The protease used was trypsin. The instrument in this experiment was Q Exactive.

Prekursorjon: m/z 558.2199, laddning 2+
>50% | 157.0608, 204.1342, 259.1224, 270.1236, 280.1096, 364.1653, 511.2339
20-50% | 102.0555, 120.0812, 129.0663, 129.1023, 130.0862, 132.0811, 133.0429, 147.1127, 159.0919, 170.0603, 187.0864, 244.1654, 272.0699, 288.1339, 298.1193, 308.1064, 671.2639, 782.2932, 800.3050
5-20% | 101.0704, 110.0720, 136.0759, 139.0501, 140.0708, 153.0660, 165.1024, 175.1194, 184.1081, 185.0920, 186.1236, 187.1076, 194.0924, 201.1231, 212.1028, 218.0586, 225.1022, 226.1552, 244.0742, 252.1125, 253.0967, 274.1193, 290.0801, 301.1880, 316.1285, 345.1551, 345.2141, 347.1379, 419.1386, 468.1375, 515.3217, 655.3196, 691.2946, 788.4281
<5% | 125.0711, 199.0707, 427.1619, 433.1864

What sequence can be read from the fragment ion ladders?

Given a precursor m/z of 558.2199 and a charge of 2+, the neutral mass equals 1114.425 Da.

We read the y series from the C-terminus, starting from water plus a proton (19.018):
y1 147.1127: +128.0949 = K
y2 204.1342: +57.0215 = G
y3 364.1653: +160.0311 = C(+57.02)
y4 511.2339: +147.0686 = F
y5 671.2639: +160.0300 = C(+57.02)
y6 800.3050: +129.0411 = E
From the final y ion to the whole peptide (MH+): 315.13 = a gap that fits E + W (order open)

Partial sequence: (315.13 Da)EC[Carbamidomethyl]FC[Carbamidomethyl]GK.

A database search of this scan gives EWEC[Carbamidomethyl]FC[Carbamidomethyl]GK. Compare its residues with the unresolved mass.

- EW: calculated 315.122, observed 315.13
Total: 1114.421 Da calculated, 1114.425 Da from the precursor.

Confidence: 99%
Assignments:
102.0555 a1
120.0812 imm F
129.1023 y1-H2O
130.0862 y1-NH3
133.0429 imm C(cam)
147.1127 y1
159.0919 imm W
186.1236 y2-H2O
187.1076 y2-NH3
204.1342 y2
288.1339 a2
298.1193 b2-H2O
316.1285 b2
347.1379 y3-NH3
364.1653 y3
427.1619 b3-H2O
468.1375 int. C[Carbamidomethyl]FC[Carbamidomethyl]
511.2339 y4
671.2639 y5
782.2932 y6-H2O
800.3050 y6